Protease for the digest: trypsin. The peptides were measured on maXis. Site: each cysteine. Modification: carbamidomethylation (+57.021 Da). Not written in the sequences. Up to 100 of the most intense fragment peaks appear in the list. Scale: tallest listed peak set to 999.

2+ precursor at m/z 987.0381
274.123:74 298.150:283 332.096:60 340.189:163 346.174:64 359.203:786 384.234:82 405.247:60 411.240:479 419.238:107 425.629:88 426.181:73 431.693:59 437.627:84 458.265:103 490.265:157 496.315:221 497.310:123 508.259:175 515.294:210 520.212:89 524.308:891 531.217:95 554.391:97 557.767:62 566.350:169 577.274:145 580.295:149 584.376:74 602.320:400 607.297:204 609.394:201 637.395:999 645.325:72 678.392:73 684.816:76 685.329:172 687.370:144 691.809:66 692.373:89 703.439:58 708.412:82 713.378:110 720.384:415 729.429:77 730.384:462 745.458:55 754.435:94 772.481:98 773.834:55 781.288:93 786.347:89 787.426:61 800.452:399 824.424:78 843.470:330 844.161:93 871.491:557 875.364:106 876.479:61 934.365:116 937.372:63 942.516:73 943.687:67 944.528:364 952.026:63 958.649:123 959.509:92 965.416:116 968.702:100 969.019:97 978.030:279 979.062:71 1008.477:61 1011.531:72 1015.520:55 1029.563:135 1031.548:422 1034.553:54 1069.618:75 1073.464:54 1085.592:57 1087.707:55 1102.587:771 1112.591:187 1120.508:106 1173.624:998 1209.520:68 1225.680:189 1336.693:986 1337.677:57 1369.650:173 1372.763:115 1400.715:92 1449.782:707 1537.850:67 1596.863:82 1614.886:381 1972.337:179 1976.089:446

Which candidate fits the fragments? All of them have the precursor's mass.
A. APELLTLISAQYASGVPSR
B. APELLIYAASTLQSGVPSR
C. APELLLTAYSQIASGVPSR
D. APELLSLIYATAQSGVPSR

The answer is APELLIYAASTLQSGVPSR, option B.

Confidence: high
Assigned peaks: 340.189 is int PEL, 359.203 is y3, 458.265 is y4, 496.315 is a5, 515.294 is y5, 524.308 is b5, 602.320 is y6, 609.394 is a6, 637.395 is b6, 730.384 is y7, 800.452 is b7, 843.470 is y8, 871.491 is b8, 942.516 is b9, 944.528 is y9, 978.030 is p-H2O(2+), 1029.563 is b10, 1031.548 is y10, 1102.587 is y11, 1112.591 is b11-H2O, 1173.624 is y12, 1225.680 is b12-H2O, 1336.693 is y13, 1449.782 is y14, 1596.863 is b16-H2O, 1614.886 is b16